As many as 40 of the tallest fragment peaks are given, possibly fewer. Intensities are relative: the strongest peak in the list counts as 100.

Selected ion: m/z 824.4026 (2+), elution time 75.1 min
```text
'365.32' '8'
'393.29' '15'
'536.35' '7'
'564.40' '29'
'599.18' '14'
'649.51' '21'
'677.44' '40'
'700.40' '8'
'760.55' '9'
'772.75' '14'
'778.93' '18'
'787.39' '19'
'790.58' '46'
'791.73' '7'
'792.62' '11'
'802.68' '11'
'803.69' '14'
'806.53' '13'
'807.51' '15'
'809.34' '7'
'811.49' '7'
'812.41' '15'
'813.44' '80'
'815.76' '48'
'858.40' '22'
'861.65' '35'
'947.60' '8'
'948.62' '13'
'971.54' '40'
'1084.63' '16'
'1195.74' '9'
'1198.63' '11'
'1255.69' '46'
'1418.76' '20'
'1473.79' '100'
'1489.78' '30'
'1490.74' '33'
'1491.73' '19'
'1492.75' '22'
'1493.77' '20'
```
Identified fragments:
- y5, 700.40
- y6, 787.39
- y7, 858.40
- y8, 971.54
- y9, 1084.63
- y10, 1198.63
- y11, 1255.69
- b1, 393.29
- b3, 564.40
- b4, 677.44
- b5, 790.58
- b6, 861.65
- b7, 948.62
- b9, 1195.74
- b11, 1473.79
- a1, 365.32
- a3, 536.35
- a4, 649.51
- precursor-H2O^2, 815.76
- b5 iso1, 791.73
Possible peptides:
1. [TMT6plex]-YGNILASC[Carbamidomethyl]SYDR, 99%
Elemental formula: C68[13C]4H111N18[15N]O23S; Calculated monoisotopic mass: 1646.7925 Da; Precursor error: -1.2 ppm; Explained intensity: 59%; Bond coverage: 9 of 11; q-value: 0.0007; Taxon: Homo sapiens; Observed mass: 1646.791 Da; Residues whose order the peaks leave open: C8-S9, Y10-D11

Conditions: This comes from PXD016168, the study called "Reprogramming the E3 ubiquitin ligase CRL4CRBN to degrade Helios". The sample was sourced from Homo sapiens. Sample conditions: run type: fraction series; strain: Jurkat; material: cells; health: T-cell acute lymphoblastic leukemia cell line; time: 4 hours; tmt channels: vehicle (DMSO) x3, ALV1 1 µM, ALV2 1 µM; fraction: 17. Digestion: trypsin. For these measurements the instrument was Orbitrap Fusion Lumos and fragmentation was done by CID. Fragment tolerance: 0.5 m/z.